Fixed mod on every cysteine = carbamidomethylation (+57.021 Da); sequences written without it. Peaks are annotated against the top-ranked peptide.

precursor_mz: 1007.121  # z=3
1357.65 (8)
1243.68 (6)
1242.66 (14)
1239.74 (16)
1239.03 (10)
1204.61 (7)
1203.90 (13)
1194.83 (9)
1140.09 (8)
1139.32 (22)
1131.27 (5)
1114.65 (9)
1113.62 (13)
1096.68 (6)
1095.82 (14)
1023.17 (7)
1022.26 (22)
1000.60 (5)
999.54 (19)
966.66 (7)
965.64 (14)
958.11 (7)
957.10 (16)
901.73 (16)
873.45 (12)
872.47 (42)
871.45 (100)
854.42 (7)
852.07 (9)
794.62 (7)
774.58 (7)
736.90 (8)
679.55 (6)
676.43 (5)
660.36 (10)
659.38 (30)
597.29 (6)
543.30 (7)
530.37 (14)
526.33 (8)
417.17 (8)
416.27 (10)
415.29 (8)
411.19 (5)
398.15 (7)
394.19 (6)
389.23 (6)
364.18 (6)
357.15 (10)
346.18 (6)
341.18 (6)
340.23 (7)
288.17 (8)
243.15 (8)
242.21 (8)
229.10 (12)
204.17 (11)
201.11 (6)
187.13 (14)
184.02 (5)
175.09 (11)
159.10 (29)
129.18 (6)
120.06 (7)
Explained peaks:
y1+	175.09
y2+	288.17
y3+	416.27
y4+	530.37
y5+	659.38
y7+	871.45
y8+	999.54
y9+	1113.62
y10+	1242.66
y11+	1357.65
y11++	679.55
y12++	736.90
y13++	794.62
y14++	852.07
y16++	965.64
y17++	1022.26
y18++	1095.82
y19++	1139.32
y20++	1203.90
y21++	1239.03
b2+	187.13
b4+	415.29
b5+	543.30
y7-NH3+	854.42
b4-NH3+	398.15
b5-NH3+	526.33
b6-NH3+	597.29
a2+	159.10
imm(F)	120.06
y5+ isotope	660.36
y7+ isotope	872.47
y8+ isotope	1000.60
y9+ isotope	1114.65
y10+ isotope	1243.68
Leading candidate: SVNNQAESFLQVDDDDENKPDENQIR - 0.99
PTMs: none | Elemental formula: C123H191N37O52 | Monoisotopic mass: 3018.3439 Da | Explained intensity: 68% | Cleavages seen: 21 of 25 | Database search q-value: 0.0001 | Order not shown by the fragments: S1-V2, Q11-V12, P20-D21

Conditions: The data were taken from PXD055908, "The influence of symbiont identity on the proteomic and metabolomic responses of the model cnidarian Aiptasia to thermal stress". The biological material was derived from Exaiptasia diaphana. Experimental condition: material: host tissue fraction (symbionts removed). Protease for the digest: trypsin. Peptides were fragmented with HCD and the spectra were recorded on Orbitrap Fusion Lumos. Expect fragment mass errors of up to 0.5 m/z.